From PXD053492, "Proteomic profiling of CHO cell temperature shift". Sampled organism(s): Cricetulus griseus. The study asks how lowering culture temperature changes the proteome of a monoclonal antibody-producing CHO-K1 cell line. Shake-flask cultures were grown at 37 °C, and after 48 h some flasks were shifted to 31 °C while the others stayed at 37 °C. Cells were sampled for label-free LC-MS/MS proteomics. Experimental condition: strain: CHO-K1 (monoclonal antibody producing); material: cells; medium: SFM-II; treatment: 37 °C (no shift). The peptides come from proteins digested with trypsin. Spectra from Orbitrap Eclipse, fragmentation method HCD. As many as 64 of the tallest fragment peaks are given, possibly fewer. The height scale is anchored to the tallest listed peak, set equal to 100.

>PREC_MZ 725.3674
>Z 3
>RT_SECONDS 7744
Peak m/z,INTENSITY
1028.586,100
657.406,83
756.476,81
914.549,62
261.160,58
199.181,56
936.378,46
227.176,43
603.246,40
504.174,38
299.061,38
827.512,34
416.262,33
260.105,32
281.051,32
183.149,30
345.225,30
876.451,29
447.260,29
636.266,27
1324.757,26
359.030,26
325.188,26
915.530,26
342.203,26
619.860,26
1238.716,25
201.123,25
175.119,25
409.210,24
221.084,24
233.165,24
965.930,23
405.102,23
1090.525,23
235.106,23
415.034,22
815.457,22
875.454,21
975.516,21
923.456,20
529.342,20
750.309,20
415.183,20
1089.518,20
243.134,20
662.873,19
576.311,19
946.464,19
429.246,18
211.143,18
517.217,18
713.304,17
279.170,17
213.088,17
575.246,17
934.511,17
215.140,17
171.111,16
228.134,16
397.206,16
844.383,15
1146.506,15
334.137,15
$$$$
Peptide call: VC(+57.02)EDVFADPLNSAVQLAGLR (0.99)
Mods: carbamidomethylation on C2
Molecular formula: C94H152N26O31S
Error: -1.6 ppm
Explained intensity: 43%
Bond coverage: 14 of 19
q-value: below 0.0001
Measured neutral mass: 2173.080 Da
Order not fixed by the main ion series: V1-C2, E3-D4, A7-D8, P9-L10, G18-L19
Ions assigned:
1028.59,y10
657.41,y6
756.48,y7
914.55,y9
936.38,b8
603.25,b5
504.17,b4
827.51,y8
416.26,y4
260.11,b2
345.23,y3
325.19,int PLN
619.86,y12²⁺
1238.72,y12
175.12,y1
529.34,y5
750.31,b6
575.25,a5
397.21,int ADPL
1146.51,b10
334.14,int FAD